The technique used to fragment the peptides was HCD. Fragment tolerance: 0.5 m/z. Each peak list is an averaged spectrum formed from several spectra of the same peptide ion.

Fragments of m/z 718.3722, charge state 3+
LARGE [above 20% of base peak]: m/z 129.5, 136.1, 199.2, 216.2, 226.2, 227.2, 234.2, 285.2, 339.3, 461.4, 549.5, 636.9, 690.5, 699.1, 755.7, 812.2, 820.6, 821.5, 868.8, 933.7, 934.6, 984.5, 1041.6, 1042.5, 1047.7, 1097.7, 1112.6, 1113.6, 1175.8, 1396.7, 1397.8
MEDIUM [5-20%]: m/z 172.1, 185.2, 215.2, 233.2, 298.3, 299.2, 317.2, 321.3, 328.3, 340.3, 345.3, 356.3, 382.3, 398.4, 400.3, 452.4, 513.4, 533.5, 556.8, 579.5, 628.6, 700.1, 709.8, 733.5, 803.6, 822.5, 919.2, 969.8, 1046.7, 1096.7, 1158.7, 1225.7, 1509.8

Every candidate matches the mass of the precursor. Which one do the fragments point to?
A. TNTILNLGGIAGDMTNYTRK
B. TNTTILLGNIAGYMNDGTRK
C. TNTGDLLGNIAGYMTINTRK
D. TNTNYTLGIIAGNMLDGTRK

Pick B, TNTTILLGNIAGYMNDGTRK.

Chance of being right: 99%
Peak labels: {"imm(Y)": 136.1, "b2-NH3": 199.2, "b2": 216.2, "y2-H2O": 285.2, "b3-H2O": 299.2, "b3": 317.2, "b4-H2O": 400.3, "y4": 461.4, "b5-H2O": 513.4, "y10++ or b11++": 556.8, "y16+++": 579.5, "y6": 690.5, "y13++": 699.1, "y14++": 755.7, "y15++": 812.2, "y7": 821.5, "y7 iso1": 822.5, "y16++": 868.8, "y17++": 919.2, "y18++": 969.8, "y8": 984.5, "y9": 1041.6, "y9 iso1": 1042.5, "y10": 1112.6, "y10 iso1": 1113.6, "y11": 1225.7, "y13": 1396.7, "y13 iso1": 1397.8, "y14": 1509.8}